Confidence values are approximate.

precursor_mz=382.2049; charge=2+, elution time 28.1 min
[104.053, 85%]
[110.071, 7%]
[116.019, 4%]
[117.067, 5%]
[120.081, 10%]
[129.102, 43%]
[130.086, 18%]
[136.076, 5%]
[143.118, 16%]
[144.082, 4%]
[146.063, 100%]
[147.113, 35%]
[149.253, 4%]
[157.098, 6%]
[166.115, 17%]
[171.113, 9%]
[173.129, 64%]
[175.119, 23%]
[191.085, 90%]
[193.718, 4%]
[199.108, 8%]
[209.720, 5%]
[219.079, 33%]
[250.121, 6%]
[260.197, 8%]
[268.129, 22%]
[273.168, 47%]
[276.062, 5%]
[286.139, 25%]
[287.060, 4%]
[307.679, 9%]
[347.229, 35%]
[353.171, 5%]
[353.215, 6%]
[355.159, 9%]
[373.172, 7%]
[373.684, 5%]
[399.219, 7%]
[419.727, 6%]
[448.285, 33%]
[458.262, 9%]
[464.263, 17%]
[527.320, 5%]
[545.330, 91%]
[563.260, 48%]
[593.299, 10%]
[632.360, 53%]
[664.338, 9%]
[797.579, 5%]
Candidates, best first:
1. MSPTSLK (prob. 99%)
Elemental formula: C32H58N8O11S | Calculated monoisotopic mass: 762.3946 Da | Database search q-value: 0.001 | Source protein: 3-hydroxyisobutyryl-CoA hydrolase, mitochondrial (HIBCH, Q6NVY1) | Position in protein: 302-308 | Protein's organism: Homo sapiens | Neutral mass: 762.395 Da | Residues whose order the peaks leave open: P3-T4
What each peak is: 147.113 [y1], 260.197 [y2], 347.229 [y3], 545.330 [y5], 273.168 [y5(2+)], 632.360 [y6], 219.079 [b2], 129.102 [y1-H2O], 130.086 [y1-NH3], 527.320 [y5-H2O], 307.679 [y6-H2O(2+)], 191.085 [a2], 171.113 [internal PT-CO], 199.108 [internal PT], 268.129 [internal SPT-H2O], 286.139 [internal SPT], 373.172 [internal SPTS], 104.053 [M immonium]

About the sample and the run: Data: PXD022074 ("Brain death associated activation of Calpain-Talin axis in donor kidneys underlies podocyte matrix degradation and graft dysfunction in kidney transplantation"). Sample origin: Homo sapiens. Conditions of this sample: run type: fraction series; material: kidney cortex biopsy, pooled; fraction: gel slice 19. Digestion of the proteins employed trypsin. Spectrometer: Q Exactive HF.